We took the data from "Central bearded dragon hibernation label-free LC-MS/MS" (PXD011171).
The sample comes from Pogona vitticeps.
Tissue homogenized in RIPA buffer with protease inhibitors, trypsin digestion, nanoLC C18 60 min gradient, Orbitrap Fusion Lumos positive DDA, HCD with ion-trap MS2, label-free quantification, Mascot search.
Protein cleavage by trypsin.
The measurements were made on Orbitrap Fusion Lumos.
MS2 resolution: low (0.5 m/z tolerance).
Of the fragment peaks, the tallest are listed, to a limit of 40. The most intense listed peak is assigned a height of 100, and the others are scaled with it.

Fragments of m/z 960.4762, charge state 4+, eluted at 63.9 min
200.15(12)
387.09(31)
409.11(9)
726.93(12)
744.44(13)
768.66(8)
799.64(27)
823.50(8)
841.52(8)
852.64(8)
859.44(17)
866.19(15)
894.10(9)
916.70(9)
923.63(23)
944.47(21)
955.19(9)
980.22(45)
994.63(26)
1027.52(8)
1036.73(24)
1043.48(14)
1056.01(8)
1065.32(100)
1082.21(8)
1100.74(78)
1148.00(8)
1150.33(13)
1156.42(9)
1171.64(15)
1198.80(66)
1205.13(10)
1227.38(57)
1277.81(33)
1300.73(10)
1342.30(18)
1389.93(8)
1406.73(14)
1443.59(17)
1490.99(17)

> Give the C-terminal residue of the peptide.
R, arginine.

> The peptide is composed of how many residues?
36 residues in total.

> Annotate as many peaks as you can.
944.47  y8
1043.48  y9
1171.64  y10
1300.73  y11
866.19  y15(2+)
923.63  y16(2+)
980.22  y17(2+)
1036.73  y18(2+)
1065.32  y19(2+)
1100.74  y20(2+)
1150.33  y21(2+)
1198.80  y22(2+)
799.64  y22(3+)
1227.38  y23(2+)
1277.81  y24(2+)
1342.30  y25(2+)
1406.73  y26(2+)
1490.99  y28(2+)
200.15  b2
859.44  b8
1027.52  b10
1156.42  b11
1443.59  b14
841.52  b8-18
1389.93  b27-18(2+)
744.44  b7 or y6

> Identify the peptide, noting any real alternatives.
AQLASWSDPAEETGPVAGILDTDTLEKVSITEAMHR
Match confidence: 0.99
Alternative assignments: none

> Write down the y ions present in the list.
y8, y9, y10, y11, y15, y16, y17, y18, y19, y20, y21, y22, y23, y24, y25, y26 and y28.